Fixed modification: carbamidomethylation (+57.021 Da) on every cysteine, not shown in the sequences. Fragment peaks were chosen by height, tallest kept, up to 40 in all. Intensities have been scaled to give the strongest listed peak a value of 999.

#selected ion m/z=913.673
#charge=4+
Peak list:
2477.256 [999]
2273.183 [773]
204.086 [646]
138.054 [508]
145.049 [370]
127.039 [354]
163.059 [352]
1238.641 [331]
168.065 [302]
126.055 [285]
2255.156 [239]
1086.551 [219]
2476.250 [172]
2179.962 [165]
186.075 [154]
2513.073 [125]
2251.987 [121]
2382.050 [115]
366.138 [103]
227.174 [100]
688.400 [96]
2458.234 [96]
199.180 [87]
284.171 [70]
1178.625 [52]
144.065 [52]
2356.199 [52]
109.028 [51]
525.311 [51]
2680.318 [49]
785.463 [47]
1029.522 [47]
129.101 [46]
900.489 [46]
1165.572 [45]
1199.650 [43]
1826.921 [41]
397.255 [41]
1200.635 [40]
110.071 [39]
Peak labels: 284.171 -> y2; 397.255 -> y3; 525.311 -> y4; 785.463 -> y6; 900.489 -> y7; 1029.522 -> y8; 1086.551 -> y9; 688.400 -> b6; 129.101 -> y1-H2O; 138.054 -> HexNAc fragment oxonium; 144.065 -> HexNAc fragment oxonium; 168.065 -> HexNAc-2H2O oxonium; 186.075 -> HexNAc-H2O oxonium; 204.086 -> HexNAc oxonium; 366.138 -> HexHexNAc oxonium; 1238.641 -> Y1²⁺; 2273.183 -> Y0; 2476.250 -> Y1; 110.071 -> H immonium
Call: KADIFIN[Glycan:HexNAc2Hex6]GSQLGEDFIQLHK
Estimated probability: 90%
Mods: an N-glycan of composition HexNAc2Hex6 on N7 | Matched intensity: 50% | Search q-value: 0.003 | Precursor neutral mass: 3650.663 Da | Stretches of unproven order: K1-I6, N7-L11, F15-I16, H19-K20

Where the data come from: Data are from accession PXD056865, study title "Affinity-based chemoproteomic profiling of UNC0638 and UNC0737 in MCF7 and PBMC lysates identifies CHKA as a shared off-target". Organism: Homo sapiens. Sample conditions: strain: peripheral blood mononuclear cells; material: whole cell lysate; extract: affinity pull-down on immobilised UNC0965 (biotinylated UNC0638). Protein cleavage by trypsin. Instrument: Q Exactive. Peaks come from MaxQuant's processed lists, in which most multiply charged fragments are given as 1+.